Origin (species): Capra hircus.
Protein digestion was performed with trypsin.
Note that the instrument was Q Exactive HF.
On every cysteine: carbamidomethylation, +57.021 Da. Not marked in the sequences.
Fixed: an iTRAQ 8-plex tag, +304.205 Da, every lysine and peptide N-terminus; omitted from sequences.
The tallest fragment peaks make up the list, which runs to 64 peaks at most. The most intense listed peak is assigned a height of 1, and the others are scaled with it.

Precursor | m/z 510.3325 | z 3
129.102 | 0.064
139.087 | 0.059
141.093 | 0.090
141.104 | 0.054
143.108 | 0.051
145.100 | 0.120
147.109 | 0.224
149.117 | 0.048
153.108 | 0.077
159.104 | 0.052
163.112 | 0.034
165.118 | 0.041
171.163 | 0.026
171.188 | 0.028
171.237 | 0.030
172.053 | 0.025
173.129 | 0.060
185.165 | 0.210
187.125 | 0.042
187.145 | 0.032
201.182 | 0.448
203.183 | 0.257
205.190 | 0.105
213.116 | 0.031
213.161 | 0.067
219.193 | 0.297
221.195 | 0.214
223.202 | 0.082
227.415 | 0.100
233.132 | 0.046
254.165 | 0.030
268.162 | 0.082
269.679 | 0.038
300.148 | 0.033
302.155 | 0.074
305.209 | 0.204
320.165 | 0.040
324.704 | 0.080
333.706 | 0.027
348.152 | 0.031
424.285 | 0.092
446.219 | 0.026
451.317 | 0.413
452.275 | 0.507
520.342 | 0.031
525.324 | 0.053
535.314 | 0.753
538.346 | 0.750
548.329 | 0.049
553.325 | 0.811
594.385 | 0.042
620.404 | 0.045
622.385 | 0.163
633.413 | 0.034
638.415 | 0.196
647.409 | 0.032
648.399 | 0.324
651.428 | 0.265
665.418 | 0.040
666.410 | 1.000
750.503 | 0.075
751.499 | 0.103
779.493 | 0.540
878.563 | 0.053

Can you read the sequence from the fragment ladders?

The precursor's neutral mass is 1527.976 Da, given m/z 510.3325 and charge 3+.

From a start of water plus a proton (19.018), the y ions read from the C-terminal end:
y1 451.317: +432.299 = K(+304.21)
y2 538.346: +87.029 = S
y3 651.428: +113.082 = L/I
y4 750.503: +99.075 = V
Difference between MH+ and the last y ion: 778.48 = a stretch of undetermined residues

b ions, from the N-terminus, starting at a proton (1.007):
b1 452.275: +451.268 = F with the terminal +304.21
b2 553.325: +101.050 = T
b3 666.410: +113.085 = L/I
b4 779.493: +113.083 = L/I
b5 878.563: +99.070 = V
Subtract the last b ion from the whole peptide (MH+, less water): 632.41 = a stretch of undetermined residues

Peptide matched to the spectrum: FTILVLSK, computed mass 1527.985 Da. The ladders do not distinguish L from I.

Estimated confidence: 0.99
Marked peaks:
451.317	y1 +K
538.346	y2 +S
269.679	y2 2+
651.428	y3 +L
750.503	y4 +V
452.275	b1 +F
553.325	b2 +T
666.410	b3 +I
779.493	b4 +L
878.563	b5 +V
520.342	y2-H2O
633.413	y3-H2O
535.314	b2-H2O
648.399	b3-H2O
424.285	a1
525.324	a2
638.415	a3
751.499	a4
185.165	int(LV-CO)
213.161	int(LV)
305.209	intact tag